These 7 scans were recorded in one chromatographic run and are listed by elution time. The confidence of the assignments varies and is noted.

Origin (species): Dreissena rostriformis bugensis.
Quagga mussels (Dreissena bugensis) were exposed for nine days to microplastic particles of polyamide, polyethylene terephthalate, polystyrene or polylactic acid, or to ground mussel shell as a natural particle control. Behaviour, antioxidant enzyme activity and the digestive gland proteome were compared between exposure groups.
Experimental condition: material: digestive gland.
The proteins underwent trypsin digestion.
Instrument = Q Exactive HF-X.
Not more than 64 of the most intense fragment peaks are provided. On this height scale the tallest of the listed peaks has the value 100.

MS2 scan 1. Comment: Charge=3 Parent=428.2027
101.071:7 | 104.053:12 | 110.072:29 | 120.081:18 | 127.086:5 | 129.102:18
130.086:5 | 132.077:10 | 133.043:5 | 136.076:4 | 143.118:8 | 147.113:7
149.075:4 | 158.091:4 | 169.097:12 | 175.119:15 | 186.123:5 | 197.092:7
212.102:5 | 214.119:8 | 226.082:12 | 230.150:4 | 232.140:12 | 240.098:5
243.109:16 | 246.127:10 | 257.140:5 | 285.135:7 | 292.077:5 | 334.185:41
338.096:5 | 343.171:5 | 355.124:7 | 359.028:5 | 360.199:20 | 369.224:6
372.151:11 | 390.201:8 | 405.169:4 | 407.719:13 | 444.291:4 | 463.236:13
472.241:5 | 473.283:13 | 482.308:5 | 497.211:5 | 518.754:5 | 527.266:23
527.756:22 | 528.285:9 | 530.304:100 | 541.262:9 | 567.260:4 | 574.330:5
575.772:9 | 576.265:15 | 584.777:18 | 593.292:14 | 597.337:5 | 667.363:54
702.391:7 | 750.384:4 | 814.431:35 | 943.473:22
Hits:
- MC(cam)LQC(cam)DVTKK (0.35)
Observed mass: 1281.586 Da
Ions assigned: y1 (147.113); y6 (750.384); b2 (292.077); b3 (405.169); y1-H2O (129.102); y1-NH3 (130.086); immonium Q (101.071); immonium M (104.053); immonium C(cam) (133.043)
Further peaks fit a co-eluting peptide: VNQEFHGIQGR (3+, m/z 428.89): y1 (175.119); b2 (214.119); y2 (232.140); y3 (360.199); y4 (473.283); y5 (530.304); y6 (667.363); y7 (814.431); y8 (943.473)

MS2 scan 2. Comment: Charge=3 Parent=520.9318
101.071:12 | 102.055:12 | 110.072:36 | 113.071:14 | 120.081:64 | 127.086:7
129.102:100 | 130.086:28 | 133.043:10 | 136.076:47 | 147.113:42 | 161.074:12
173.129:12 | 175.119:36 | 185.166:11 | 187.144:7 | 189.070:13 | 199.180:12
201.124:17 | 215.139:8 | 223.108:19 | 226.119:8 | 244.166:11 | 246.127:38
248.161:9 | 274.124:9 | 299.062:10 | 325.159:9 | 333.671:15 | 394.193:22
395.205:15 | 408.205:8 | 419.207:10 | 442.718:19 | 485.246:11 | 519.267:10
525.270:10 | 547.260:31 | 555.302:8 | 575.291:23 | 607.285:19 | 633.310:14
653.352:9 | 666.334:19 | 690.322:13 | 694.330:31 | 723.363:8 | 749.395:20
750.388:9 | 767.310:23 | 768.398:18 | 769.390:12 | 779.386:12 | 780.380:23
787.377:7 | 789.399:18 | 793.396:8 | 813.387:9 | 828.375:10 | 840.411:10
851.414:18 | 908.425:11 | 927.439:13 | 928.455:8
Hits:
- FRDQFVDKNYTK (0.99)
Precursor mass error: +0.2 ppm | Observed mass: 1559.774 Da | Order not fixed by the main ion series: F1-D3, N9-Y10
Ions assigned: y1 (147.113); y2 (248.161); y4 (525.270); y5 (653.352); y6 (768.398); b3 (419.207); b4 (547.260); b5 (694.330); b6 (793.396); b7 (908.425); y1-H2O (129.102); y1-NH3 (130.086); y3-NH3 (394.193); y6-H2O (750.388); a4 (519.267); a5 (666.334); immonium Q (101.071); immonium F (120.081); immonium Y (136.076)

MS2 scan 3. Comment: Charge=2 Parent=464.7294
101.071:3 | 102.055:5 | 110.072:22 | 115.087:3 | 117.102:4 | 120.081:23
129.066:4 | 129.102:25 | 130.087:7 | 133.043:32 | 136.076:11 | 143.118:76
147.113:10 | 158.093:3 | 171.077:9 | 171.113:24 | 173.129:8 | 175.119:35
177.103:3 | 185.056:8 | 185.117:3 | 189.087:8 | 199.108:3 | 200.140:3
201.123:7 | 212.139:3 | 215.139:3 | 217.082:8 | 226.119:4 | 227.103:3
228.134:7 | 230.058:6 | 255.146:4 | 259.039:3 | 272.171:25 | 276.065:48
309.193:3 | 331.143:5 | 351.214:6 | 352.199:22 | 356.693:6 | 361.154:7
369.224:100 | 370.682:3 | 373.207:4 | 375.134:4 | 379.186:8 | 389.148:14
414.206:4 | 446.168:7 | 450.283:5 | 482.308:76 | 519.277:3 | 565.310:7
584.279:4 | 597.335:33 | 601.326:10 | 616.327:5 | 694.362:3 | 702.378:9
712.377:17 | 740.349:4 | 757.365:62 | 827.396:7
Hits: unidentified
Observed mass: 927.444 Da

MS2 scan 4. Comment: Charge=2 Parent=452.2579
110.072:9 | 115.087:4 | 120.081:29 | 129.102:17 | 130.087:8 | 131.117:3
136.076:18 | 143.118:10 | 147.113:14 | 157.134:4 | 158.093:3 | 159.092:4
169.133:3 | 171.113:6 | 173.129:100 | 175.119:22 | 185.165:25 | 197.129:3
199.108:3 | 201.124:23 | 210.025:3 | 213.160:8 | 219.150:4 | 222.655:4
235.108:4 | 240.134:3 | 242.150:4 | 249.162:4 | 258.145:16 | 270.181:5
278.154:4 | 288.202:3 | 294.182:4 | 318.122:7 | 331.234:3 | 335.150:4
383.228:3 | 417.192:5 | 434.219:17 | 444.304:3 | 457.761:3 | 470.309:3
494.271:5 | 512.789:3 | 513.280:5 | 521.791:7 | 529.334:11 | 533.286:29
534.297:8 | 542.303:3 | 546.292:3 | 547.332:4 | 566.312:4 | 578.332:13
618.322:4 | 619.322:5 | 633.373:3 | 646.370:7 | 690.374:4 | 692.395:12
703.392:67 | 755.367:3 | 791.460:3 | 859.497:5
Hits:
- SLGLVVC(cam)R (0.95)
Precursor mass error: +0.5 ppm | Observed mass: 902.501 Da | Order not fixed by the main ion series: S1-L2
Ions assigned: y1 (175.119); y2 (335.150); y3 (434.219); y4 (533.286); y5 (646.370); y6 (703.392); b2 (201.124); b3 (258.145); y1-NH3 (158.093); y2-NH3 (318.122); y3-NH3 (417.192); b3-H2O (240.134); a2 (173.129); int. LG-CO (143.118); int. LG (171.113); int. LV-CO (185.165); int. LV (213.160); int. GLV (270.181)

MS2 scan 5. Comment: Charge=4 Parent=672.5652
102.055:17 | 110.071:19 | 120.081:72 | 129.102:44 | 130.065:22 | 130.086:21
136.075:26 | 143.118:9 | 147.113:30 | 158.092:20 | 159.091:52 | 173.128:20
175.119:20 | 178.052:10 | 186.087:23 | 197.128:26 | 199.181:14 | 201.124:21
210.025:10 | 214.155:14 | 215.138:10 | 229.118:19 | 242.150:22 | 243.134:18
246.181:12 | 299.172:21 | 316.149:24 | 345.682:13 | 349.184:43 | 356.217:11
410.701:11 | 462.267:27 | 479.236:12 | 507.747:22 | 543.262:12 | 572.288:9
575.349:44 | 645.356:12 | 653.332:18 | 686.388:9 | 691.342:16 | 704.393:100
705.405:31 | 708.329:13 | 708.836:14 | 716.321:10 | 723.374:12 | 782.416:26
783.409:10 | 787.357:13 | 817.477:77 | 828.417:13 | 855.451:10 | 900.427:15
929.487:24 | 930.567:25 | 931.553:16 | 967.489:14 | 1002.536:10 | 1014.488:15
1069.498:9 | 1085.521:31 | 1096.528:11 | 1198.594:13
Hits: unassigned
Observed mass: 2686.232 Da
Part of the spectrum fits: NAIKGAGTDEGALIEILSSR (3+, m/z 672.36): y1 (175.119); b2 (186.087); b3 (299.172); y3 (349.184); y4 (462.267); y5 (575.349); y6 (704.393); y7 (817.477); b9 (828.417); y8 (930.567); b11 (1014.488); b12 (1085.521)

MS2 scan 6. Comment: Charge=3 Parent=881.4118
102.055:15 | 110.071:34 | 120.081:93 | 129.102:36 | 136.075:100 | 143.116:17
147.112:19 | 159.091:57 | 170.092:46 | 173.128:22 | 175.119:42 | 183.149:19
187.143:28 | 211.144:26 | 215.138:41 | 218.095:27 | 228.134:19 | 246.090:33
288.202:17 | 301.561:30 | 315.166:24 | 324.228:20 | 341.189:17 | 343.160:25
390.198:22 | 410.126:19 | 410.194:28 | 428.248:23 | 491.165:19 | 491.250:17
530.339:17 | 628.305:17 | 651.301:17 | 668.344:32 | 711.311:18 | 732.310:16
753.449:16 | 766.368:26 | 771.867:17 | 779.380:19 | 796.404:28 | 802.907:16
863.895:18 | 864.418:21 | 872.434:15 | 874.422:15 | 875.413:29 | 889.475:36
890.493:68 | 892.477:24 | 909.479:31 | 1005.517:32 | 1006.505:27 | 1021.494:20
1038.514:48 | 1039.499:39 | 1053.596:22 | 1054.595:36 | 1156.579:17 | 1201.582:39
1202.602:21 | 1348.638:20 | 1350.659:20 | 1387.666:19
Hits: no reliable match
Observed mass: 2641.214 Da

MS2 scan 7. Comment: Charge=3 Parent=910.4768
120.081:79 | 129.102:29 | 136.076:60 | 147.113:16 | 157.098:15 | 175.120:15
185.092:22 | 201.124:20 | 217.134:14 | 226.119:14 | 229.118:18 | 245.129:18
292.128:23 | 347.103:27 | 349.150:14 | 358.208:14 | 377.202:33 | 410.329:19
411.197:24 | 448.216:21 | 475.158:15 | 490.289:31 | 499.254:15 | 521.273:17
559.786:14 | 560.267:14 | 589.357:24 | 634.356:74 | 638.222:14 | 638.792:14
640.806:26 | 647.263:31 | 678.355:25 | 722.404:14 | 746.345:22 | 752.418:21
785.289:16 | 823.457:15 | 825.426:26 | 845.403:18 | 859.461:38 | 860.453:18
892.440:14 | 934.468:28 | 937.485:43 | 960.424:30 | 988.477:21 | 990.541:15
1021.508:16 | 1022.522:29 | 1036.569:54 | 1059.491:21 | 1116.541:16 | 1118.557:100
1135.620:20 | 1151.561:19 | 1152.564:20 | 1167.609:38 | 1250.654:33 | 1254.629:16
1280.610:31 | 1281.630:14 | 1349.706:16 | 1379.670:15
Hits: no peptide assigned
Observed mass: 2728.409 Da